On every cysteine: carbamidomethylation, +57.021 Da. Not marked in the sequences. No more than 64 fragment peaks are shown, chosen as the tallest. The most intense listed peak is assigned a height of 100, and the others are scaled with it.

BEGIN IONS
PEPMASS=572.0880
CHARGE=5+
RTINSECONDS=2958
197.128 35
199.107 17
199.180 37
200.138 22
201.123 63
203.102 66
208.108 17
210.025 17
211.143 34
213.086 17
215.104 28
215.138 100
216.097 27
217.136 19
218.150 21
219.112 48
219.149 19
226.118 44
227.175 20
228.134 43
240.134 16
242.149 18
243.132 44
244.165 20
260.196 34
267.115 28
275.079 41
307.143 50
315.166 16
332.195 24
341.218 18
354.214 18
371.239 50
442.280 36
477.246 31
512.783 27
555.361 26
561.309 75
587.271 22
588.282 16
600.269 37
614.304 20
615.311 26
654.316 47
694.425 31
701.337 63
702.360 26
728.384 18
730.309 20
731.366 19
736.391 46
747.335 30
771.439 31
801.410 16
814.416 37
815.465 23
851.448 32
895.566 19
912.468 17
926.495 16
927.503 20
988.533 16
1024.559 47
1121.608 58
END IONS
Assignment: NNKNEFVSLINCSSQPPLISHGICK, probability 0.90
Modifications: only the fixed ones | Formula: C122H198N36O39S2 | Explained intensity: 26% | Backbone bonds with an ion: 10 of 24 | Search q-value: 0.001 | Precursor neutral mass: 2855.404 Da | Residues the ladder does not order: N1-E5, V7-Q15, G22-I23, C24-K25
Peak identities:
307.143  y2
341.218  LIN internal
477.246  y4
512.783  y9(2+)
561.309  y10(2+)
600.269  b5
614.304  y5
701.337  y6
730.309  b6-17
747.335  b6
814.416  y7
927.503  y8
1024.559  y9
1121.608  y10

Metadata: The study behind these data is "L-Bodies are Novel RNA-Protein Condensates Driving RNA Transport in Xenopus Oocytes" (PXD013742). Sample: Xenopus laevis. Sample conditions: material: oocyte lysate, cross-linked, size-exclusion void-volume fractions; time: stage II oocyte. Proteolytic enzyme: trypsin. Spectrometer: Q Exactive.